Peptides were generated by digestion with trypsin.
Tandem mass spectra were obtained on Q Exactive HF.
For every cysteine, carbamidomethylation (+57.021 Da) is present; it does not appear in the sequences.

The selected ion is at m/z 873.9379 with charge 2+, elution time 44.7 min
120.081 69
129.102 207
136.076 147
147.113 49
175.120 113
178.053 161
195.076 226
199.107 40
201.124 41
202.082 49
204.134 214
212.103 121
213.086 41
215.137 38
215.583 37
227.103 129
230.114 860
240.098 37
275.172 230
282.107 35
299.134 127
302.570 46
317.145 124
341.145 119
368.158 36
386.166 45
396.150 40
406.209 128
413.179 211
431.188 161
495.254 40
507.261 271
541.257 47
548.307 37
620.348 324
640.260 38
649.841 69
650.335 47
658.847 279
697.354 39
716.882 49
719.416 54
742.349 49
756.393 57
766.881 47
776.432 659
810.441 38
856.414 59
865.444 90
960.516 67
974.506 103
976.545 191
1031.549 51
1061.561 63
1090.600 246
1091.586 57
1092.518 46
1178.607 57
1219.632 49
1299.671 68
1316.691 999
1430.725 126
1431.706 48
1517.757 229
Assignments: [(147.11, "y1 +K"), (204.13, "y2 +G"), (275.17, "y3 +A"), (406.21, "y4 +M"), (507.26, "y5 +T"), (620.35, "y6 +L"), (719.42, "y7 +V"), (776.43, "y8 +G"), (976.55, "y10 +TV"), (1090.60, "y11 +N"), (1219.63, "y12 +E"), (1316.69, "y13 +P"), (658.85, "y13++"), (1430.73, "y14 +N"), (1517.76, "y15 +S"), (230.11, "b2 +TQ"), (317.15, "b3 +S"), (431.19, "b4 +N"), (129.10, "y1-H2O"), (1299.67, "y13-NH3"), (649.84, "y13-H2O++"), (650.34, "y13-NH3++"), (212.10, "b2-H2O"), (213.09, "b2-NH3"), (299.13, "b3-H2O"), (413.18, "b4-H2O"), (640.26, "b6-NH3"), (199.11, "internal PE-CO"), (201.12, "internal TV"), (202.08, "internal SN"), (215.14, "internal LT"), (227.10, "internal PE"), (341.15, "internal NPE")]
Putative IDs:
  TQSNPENTVGVLTMAGK | 99%
Mods: none
Molecular formula: C72H123N21O27S
Calculated monoisotopic mass: 1745.8618 Da
Explained intensity: 76%